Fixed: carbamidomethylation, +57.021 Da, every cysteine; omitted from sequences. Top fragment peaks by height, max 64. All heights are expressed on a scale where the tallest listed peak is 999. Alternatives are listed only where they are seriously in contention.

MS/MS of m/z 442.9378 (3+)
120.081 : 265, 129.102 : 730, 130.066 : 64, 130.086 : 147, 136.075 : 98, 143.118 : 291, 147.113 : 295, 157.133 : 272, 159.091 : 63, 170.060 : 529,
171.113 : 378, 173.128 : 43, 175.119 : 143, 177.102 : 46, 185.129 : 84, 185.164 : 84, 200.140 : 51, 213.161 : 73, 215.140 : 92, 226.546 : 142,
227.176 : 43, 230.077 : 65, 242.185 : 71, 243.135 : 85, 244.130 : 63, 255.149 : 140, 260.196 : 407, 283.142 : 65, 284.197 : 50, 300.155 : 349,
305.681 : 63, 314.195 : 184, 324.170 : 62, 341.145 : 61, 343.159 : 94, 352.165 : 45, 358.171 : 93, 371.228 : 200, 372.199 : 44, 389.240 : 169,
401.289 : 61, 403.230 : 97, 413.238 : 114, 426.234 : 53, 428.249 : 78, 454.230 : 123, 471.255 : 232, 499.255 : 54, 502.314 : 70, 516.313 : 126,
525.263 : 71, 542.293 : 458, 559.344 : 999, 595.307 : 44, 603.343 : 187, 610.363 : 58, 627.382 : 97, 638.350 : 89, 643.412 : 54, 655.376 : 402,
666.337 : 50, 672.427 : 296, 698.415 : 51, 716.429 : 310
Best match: AIKDNIIGIELK
Probability correct: 99%
Chemical formula: C60H107N15O18 | Theoretical neutral mass: 1325.7919 Da | Error: -0.2 ppm | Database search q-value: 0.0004 | Observed mass: 1325.792 Da | Residues whose order the peaks leave open: A1-I2, K3-D4, G8-I9
Assigned peaks:
- y1-H2O, 129.102
- y1-NH3, 130.086
- y1, 147.113
- a2, 157.133
- b2, 185.129
- y2-H2O, 242.185
- y2, 260.196
- internal-IIG, 284.197
- internal-GIE, 300.155
- internal-DNI, 343.159
- internal-KDN, 358.171
- y3-H2O, 371.228
- y3, 389.240
- internal-IGIE, 413.238
- b4, 428.249
- internal-IKDN, 471.255
- b5-NH3, 525.263
- b5, 542.293
- y5, 559.344
- a6, 627.382
- b6-NH3, 638.350
- b6, 655.376
- y6, 672.427

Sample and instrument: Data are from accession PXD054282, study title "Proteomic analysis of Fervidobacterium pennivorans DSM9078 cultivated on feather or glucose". Taxonomy: Fervidobacterium pennivorans DSM 9078. Experimental condition: strain: DSM 9078; genome: CP003260. The proteins had been digested by trypsin. Which instrument? Orbitrap Exploris 480.